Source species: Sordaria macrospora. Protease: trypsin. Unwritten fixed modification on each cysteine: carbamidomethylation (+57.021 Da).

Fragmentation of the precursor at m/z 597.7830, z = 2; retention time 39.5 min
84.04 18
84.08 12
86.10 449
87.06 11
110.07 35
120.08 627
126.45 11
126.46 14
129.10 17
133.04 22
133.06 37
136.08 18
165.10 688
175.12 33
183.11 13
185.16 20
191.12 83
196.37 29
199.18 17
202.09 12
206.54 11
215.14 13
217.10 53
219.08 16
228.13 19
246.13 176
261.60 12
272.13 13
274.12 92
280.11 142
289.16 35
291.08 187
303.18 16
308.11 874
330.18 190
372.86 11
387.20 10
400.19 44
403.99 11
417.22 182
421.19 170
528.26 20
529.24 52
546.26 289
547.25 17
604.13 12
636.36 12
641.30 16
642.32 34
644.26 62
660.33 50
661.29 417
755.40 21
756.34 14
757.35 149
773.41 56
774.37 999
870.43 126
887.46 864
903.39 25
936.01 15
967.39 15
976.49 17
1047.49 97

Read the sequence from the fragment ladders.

The precursor's neutral mass is 1193.551 Da, given m/z 597.7830 and charge 2+.

The y series goes from the C-terminus, and its starting value is water plus a proton (19.018):
y1 133.06: +114.04 = N
y2 289.16: +156.10 = R
y3 417.22: +128.06 = Q
y4 546.26: +129.04 = E
y5 661.29: +115.03 = D
y6 774.37: +113.08 = L/I
y7 887.46: +113.09 = L/I
y8 1047.49: +160.03 = C(+57.02)
Remaining mass between the last y ion and MH+: 147.07 = F

b ladder as read from the N-terminus, with a proton (1.007) as the base:
b2 308.11: +307.10 = maybe C(+57.02) + F; order not shown
b3 421.19: +113.08 = L/I

The match is FCILDEQRN (calculated mass 1193.550 Da). Caveat: nothing in these steps tells L from I.

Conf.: 0.99
Matched peaks: 133.06 y1, 289.16 y2, 417.22 y3, 546.26 y4, 661.29 y5, 774.37 y6, 887.46 y7, 1047.49 y8, 308.11 b2, 421.19 b3, 272.13 y2-NH3, 400.19 y3-NH3, 528.26 y4-H2O, 529.24 y4-NH3, 644.26 y5-NH3, 757.35 y6-NH3, 870.43 y7-NH3, 280.11 a2, 246.13 int. CI-CO, 274.12 int. CI, 387.20 int. CIL, 84.04 E-H2O immonium, 86.10 L/I immonium, 87.06 N immonium, 120.08 F immonium, 133.04 C(cam) immonium